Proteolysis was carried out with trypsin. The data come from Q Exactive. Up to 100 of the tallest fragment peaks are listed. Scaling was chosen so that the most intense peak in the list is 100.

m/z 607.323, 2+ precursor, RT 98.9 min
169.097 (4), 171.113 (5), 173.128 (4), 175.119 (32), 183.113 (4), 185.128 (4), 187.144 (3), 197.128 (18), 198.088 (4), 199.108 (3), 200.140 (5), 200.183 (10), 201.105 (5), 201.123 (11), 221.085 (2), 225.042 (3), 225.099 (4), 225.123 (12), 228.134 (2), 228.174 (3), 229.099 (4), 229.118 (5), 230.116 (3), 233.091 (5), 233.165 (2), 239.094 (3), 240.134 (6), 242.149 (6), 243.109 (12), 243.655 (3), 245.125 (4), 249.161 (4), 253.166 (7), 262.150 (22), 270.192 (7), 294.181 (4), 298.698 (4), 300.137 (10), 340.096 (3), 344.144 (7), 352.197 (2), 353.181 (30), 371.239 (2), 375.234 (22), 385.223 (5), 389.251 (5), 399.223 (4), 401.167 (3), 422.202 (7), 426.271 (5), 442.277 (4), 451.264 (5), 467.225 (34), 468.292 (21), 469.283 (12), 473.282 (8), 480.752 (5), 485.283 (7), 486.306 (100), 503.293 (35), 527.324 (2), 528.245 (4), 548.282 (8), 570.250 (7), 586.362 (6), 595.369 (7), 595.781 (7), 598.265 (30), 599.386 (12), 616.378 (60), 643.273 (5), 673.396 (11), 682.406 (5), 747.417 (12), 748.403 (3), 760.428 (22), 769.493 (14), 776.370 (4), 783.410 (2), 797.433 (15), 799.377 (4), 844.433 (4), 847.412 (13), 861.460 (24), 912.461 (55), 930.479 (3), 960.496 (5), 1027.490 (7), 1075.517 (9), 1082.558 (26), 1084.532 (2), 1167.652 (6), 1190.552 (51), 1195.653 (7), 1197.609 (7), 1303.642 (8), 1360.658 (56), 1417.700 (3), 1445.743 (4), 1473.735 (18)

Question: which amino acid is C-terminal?
R = arginine.

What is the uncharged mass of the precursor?
Evaluating 2 × (m/z − 1.00728) gives 1212.631 Da.

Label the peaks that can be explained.
  175.119 y1
  262.150 y2
  375.234 y3
  503.293 y4
  616.378 y5
  747.417 y6
  861.460 y7
  225.123 b2
  353.181 b3
  467.225 b4
  598.265 b5
  245.125 y2-NH3
  485.283 y4-H2O
  844.433 y7-NH3
  197.128 a2

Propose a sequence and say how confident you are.
(-17.03)-QLQNMLQLSR
Estimated probability: 0.99